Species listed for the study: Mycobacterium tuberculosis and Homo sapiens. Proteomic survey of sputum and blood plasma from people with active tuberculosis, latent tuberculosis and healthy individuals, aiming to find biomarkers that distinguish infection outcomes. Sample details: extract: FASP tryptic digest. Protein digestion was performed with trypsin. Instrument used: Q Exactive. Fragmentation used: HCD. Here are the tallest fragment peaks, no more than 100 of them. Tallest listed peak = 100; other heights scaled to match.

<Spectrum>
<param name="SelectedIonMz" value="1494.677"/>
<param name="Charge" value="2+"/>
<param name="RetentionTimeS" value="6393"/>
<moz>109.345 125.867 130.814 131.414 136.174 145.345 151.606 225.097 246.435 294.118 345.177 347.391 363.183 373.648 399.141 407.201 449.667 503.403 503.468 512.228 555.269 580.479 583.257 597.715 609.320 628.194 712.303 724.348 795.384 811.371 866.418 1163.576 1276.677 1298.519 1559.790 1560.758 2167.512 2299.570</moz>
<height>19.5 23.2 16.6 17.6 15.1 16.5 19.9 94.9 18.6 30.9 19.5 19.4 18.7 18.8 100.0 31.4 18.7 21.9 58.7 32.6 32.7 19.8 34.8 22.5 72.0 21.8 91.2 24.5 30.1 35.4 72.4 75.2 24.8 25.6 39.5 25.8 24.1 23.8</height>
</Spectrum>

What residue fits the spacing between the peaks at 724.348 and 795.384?
The two peaks differ by 71.036; this matches alanine (A), residue mass 71.037.

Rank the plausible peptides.
1) SHC[+71.0371]IAEVENDEMPADLPSLAADFVESK	90%

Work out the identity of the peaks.
363.183 (y3), 609.320 (y5), 724.348 (y6), 795.384 (y7), 866.418 (y8), 1163.576 (y11), 1276.677 (y12), 1559.790 (y15), 225.097 (b2), 399.141 (b3), 512.228 (b4), 583.257 (b5), 712.303 (b6), 811.371 (b7), 1298.519 (b11), 345.177 (y3-18), 555.269 (a5)

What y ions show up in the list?
y3, y5, y6, y7, y8, y11, y12 and y15.